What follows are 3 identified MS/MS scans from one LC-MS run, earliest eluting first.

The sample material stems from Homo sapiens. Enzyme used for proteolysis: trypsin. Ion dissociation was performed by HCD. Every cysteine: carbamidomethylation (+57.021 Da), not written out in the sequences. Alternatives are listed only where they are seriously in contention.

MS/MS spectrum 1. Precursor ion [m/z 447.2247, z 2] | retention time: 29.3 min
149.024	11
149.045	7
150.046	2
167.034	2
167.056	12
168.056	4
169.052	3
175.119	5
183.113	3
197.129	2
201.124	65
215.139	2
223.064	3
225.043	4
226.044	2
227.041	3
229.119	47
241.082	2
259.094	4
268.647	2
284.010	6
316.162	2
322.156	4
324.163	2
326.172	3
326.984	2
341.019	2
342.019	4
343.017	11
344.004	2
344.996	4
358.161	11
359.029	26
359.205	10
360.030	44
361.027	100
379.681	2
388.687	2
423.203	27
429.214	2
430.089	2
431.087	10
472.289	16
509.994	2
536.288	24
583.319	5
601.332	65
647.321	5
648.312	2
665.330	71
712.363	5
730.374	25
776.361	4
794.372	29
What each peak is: 665.330 [y5]; 601.332 [y5-CH4SO]; 201.124 [a2]; 229.119 [b2]; 794.372 [y6]; 423.203 [y3]; 730.374 [y6-CH4SO]; 536.288 [y4]; 472.289 [y4-CH4SO]; 358.161 [b3]; 359.205 [y3-CH4SO]; 175.119 [y1]; 647.321 [y5-H2O]; 322.156 [y2]; 776.361 [y6-H2O]; 259.094 [internal EE]; 241.082 [internal EE-H2O]; 197.129 [internal IT-H2O]; 268.647 [y4^2+]; 324.163 [y5-H2O^2+]; 215.139 [internal IT]; 388.687 [y6-H2O^2+]
Best candidate: VEEITM(+15.99)R
Conf.: secure, 99%
Calculated mass: 892.4324 Da | Matched intensity: 59% | Bond coverage: 6 of 6 | Source protein: Double-strand-break repair protein rad21 homolog (RAD21, O60216) | Species: Homo sapiens

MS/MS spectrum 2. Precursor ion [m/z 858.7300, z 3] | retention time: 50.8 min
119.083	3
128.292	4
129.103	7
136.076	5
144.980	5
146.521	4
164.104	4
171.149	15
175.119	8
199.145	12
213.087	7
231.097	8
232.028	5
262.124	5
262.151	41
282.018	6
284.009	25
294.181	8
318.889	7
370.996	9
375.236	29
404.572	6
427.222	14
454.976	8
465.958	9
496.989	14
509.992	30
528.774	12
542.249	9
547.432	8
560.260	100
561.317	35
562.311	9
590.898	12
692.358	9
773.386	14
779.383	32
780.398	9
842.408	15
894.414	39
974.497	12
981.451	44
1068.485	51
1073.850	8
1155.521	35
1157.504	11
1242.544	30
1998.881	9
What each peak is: 1068.485 [y9]; 981.451 [y8]; 262.151 [y2]; 894.414 [y7]; 1155.521 [y10]; 561.317 [y4]; 779.383 [y6]; 1242.544 [y11]; 375.236 [y3]; 171.149 [a2]; 842.408 [b8-H2O]; 773.386 [b7]; 199.145 [b2]; 692.358 [y5]; 175.119 [y1]; 231.097 [internal TE]; 213.087 [internal TE-H2O]
Best candidate: VVEGM(+15.99)QLSLTEESSSSDSMWLSR
Conf.: secure, 99%
Calculated mass: 2573.1625 Da | Matched intensity: 53% | Bond coverage: 13 of 22 | Source protein: Cohesin subunit SA-2 (STAG2, Q8N3U4) | Species: Homo sapiens

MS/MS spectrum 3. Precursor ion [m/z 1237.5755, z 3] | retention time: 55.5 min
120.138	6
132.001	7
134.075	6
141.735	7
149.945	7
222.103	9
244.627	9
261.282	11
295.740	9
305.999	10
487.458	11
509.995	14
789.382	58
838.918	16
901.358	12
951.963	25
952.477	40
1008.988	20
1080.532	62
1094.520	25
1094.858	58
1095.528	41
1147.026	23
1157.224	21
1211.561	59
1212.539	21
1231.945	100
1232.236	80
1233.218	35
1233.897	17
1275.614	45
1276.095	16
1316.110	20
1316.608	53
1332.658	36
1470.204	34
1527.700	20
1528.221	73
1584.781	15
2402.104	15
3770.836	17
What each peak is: 1080.532 [y8]; 1211.561 [y19^2+]; 789.382 [y12^2+]; 1316.608 [b23^2+ isotope]; 1275.614 [y20^2+]; 952.477 [y7]; 1470.204 [y23^2+]; 951.963 [y15^2+]; 1147.026 [y18^2+]; 1316.110 [b23^2+]; 1008.988 [y16^2+]; 838.918 [y13^2+]; 901.358 [b9]
Best candidate: GGEADNLDEFLKEFENPEVPREDQQQQHQQR
Conf.: probable, 90%
Calculated mass: 3709.6993 Da | Matched intensity: 40% | Bond coverage: 11 of 30 | Source protein: Double-strand-break repair protein rad21 homolog (RAD21, O60216) | Species: Homo sapiens